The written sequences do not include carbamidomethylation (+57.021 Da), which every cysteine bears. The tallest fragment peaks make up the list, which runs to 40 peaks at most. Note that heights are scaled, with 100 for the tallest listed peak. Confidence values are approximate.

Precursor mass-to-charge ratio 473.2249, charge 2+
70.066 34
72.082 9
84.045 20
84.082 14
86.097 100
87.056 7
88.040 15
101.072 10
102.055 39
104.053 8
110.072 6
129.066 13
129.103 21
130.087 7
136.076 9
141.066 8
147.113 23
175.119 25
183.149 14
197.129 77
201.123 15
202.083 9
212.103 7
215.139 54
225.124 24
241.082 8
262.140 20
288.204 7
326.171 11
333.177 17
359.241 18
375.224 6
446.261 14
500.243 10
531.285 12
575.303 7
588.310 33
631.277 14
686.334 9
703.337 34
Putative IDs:
1. NSLMMHGR - leaning
Measured neutral mass: 944.435 Da
Peaks accounted for: 86.097 = imm L/I | 87.056 = a1 | 104.053 = imm M | 110.072 = imm H | 175.119 = y1 | 202.083 = b2 | 500.243 = y4 | 631.277 = y5

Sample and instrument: Digestion: trypsin. The data were collected using HCD fragmentation.